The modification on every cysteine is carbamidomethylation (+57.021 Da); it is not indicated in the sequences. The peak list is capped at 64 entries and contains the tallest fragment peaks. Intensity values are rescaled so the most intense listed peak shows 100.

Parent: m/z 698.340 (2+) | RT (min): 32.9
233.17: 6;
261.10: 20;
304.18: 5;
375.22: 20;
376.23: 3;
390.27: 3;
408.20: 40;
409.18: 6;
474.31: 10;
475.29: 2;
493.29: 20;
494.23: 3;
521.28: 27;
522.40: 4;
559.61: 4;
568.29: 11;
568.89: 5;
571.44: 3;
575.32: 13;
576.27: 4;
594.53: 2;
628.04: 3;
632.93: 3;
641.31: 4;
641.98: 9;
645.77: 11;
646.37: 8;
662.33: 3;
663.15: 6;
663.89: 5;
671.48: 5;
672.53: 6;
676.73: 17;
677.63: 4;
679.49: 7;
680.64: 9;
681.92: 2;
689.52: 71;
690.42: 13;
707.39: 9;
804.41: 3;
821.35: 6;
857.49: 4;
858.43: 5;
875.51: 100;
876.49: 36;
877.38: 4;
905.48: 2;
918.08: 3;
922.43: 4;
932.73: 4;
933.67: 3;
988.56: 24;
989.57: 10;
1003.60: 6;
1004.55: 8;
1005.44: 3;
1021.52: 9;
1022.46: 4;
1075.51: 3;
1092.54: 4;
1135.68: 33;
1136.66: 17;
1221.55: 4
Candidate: MEFIWNTVAER (99%)
Backbone bonds with an ion: 10 of 10
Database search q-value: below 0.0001
Neutral mass: 1394.665 Da
Stretches of unproven order: none
Peak identities:
  233.17 a2
  261.10 b2
  304.18 y2
  375.22 y3
  376.23 y3 M+1
  390.27 b3-H2O
  408.20 b3
  409.18 b3 M+1
  474.31 y4
  475.29 y4 M+1
  493.29 a4
  521.28 b4
  522.40 b4 M+1
  568.29 y9²⁺
  575.32 y5
  576.27 y5 M+1
  632.93 y10²⁺
  671.48 y6-H2O
  707.39 b5
  804.41 b6-NH3
  821.35 b6
  857.49 y7-H2O
  858.43 y7-NH3
  875.51 y7
  876.49 y7 M+1
  905.48 b7-NH3
  922.43 b7
  988.56 y8
  989.57 y8 M+1
  1003.60 b8-H2O
  1004.55 b8-NH3
  1005.44 b8-NH3 M+1
  1021.52 b8
  1022.46 b8 M+1
  1075.51 b9-NH3
  1092.54 b9
  1135.68 y9
  1136.66 y9 M+1
  1221.55 b10

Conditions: The sample was prepared from Eubacterium limosum. Sample conditions: strain: ATCC 8486; material: cells; medium: defined medium with 50 mM proline betaine; treatment: growth substrate proline betaine. Digestion protease: trypsin. Which instrument? Orbitrap Fusion. Low-resolution MS/MS; allow 0.5 m/z on fragment masses.